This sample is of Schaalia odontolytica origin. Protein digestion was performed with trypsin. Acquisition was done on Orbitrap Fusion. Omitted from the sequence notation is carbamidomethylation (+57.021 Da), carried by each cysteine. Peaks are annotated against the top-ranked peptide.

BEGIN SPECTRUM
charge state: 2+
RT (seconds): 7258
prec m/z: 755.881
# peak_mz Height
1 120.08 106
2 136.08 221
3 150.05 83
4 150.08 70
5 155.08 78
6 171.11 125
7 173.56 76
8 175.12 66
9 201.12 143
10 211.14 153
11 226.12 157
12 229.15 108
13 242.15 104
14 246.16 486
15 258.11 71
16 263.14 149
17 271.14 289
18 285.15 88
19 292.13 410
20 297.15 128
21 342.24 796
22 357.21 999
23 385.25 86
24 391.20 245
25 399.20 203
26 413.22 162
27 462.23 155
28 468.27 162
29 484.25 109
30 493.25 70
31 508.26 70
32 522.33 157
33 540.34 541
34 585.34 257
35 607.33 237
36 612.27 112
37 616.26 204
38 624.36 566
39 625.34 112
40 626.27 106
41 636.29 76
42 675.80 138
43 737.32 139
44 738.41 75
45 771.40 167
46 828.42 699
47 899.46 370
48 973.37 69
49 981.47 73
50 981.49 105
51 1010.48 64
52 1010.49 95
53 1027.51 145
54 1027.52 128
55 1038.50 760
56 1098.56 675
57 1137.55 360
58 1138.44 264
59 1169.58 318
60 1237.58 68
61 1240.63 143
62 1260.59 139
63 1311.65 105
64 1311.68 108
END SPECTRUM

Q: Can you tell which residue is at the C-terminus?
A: R, arginine.

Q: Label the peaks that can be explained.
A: 175.12 y1 | 226.12 AGP internal | 246.16 y2 | 271.14 b3 | 285.15 AAAA internal | 297.15 AGPA internal | 413.22 b5 | 484.25 b6 | 771.40 y7 | 828.42 y8 | 899.46 y9 | 1010.49 y10-NH3 | 1027.52 y10 | 1098.56 y11 | 1169.58 y12 | 1240.63 y13 | 1311.68 y14

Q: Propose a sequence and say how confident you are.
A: AQAAAAQAGPAIEN[Deamidated]AR (confident)

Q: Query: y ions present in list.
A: y1, y2, y7, y8, y9, y10, y11, y12, y13 and y14.

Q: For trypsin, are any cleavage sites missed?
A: Count: 0.